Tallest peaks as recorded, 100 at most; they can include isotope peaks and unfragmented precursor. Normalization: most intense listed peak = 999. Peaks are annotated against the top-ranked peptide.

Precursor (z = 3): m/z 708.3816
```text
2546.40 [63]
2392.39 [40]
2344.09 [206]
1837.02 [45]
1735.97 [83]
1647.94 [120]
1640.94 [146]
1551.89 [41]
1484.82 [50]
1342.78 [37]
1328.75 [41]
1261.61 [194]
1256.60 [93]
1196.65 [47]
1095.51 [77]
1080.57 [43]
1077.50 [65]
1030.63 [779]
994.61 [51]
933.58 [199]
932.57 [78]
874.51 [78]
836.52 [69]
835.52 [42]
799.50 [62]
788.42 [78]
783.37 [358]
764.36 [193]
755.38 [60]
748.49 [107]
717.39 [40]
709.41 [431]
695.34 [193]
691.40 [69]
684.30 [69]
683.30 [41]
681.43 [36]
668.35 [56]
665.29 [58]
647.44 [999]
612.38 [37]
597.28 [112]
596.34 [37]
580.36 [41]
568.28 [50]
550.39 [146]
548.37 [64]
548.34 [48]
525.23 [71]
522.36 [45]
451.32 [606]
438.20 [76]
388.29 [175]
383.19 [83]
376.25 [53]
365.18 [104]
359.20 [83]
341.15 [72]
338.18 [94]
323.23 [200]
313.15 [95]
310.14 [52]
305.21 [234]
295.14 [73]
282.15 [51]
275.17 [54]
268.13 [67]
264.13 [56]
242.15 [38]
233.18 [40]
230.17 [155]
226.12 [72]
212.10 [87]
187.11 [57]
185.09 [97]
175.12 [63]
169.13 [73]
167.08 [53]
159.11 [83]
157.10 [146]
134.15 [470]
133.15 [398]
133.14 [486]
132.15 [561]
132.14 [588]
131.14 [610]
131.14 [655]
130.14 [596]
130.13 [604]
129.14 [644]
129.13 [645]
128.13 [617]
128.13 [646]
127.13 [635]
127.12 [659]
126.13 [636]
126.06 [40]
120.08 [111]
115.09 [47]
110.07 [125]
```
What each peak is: y1 +K[TMTpro] at 451.32, y2 +V at 550.39, y3 +P at 647.44, y4 +T at 748.49, y5 +S at 835.52, y6 +P at 932.57, b2 +SP at 185.09, b3 +P at 282.15, b5 +DQ at 525.23, b7 +SA at 683.30, b2-H2O at 167.08, b3-H2O at 264.13, b7-H2O at 665.29, b8-H2O at 764.36, a2 at 157.10, int PNT-H2O at 295.14, int PPD at 310.14, int PNT at 313.15, int PDQ at 341.15, int TPPS at 383.19, int PPDQ at 438.20, tag ion at 305.21, tag reporter at 126.13, tag reporter at 127.12, tag reporter at 127.13, tag reporter at 128.13, tag reporter at 128.13, tag reporter at 129.13, tag reporter at 129.14, tag reporter at 130.13, tag reporter at 130.14, tag reporter at 131.14, tag reporter at 131.14, tag reporter at 132.14, tag reporter at 132.15, tag reporter at 133.14, tag reporter at 133.15, tag reporter at 134.15
Sequence: SPPDQSAVPNTPPSTPVK[TMTpro]
Estimated probability: 98%
Calculated mass: 2122.1231 Da | Precursor mass error: -0.1 ppm | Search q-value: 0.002 | Protein match: Alpha-adducin (Add1, Q63028) | Location: 600-617 | Stretches of unproven order: S1-P2, D4-Q5, S6-A7, V8-P12

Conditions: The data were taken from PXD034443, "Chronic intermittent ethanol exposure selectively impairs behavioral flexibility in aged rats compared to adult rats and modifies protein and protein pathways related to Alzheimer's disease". The biological source of the sample is Rattus norvegicus. Sample details: material: hippocampus; time: young adult (8 weeks old at start); tmt mix: ethanol gavage and water gavage rats; fraction: 14. Digestion enzyme: trypsin. Note that the instrument was Q Exactive HF.